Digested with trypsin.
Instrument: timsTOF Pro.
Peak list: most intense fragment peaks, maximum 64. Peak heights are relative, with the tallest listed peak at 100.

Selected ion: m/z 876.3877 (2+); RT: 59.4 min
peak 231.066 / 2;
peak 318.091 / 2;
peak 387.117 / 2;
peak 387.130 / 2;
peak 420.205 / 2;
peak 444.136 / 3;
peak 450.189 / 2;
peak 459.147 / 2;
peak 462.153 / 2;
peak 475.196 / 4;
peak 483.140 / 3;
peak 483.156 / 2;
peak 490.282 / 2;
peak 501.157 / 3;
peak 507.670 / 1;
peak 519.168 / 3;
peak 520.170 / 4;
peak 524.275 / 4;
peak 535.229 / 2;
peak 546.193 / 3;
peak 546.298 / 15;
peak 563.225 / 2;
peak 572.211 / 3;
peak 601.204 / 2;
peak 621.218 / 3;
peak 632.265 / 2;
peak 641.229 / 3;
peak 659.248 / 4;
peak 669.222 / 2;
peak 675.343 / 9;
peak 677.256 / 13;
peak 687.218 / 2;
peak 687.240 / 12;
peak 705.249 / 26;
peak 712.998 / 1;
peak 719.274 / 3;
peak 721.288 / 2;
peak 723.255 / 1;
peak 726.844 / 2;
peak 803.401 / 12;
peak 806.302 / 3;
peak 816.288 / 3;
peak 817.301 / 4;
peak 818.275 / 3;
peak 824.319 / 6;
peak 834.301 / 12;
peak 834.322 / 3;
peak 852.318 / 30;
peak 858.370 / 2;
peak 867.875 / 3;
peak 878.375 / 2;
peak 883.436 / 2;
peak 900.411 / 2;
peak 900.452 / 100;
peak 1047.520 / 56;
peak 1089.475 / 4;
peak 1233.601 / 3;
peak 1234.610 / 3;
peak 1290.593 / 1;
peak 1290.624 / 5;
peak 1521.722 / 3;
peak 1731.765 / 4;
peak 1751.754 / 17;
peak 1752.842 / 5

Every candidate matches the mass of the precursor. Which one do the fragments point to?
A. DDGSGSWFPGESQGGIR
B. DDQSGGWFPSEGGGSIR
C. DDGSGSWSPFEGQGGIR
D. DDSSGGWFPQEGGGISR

Choice D, DDSSGGWFPQEGGGISR. b and y ions matched to peaks: 8 for A, 3 for B, 5 for C and 13 for D.

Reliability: 0.99
Explained peaks: y6 546.298 | y7 +E 675.343 | y8 +Q 803.401 | y9 +P 900.452 | y10 +F 1047.520 | y11 +W 1233.601 | y12 +G 1290.624 | y15 +SSG 1521.722 | b3 +DDS 318.091 | b5 +SG 462.153 | b6 +G 519.168 | b7 +W 705.249 | b8 +F 852.318 | y9-17 883.436 | b4-18 387.117 | b5-18 444.136 | b6-18 501.157 | b7-18 687.240 | b8-18 834.301 | a7 677.256 | a8 824.319 | parent-17^2 867.875 | parent 1751.754 | y11 isotope 1234.610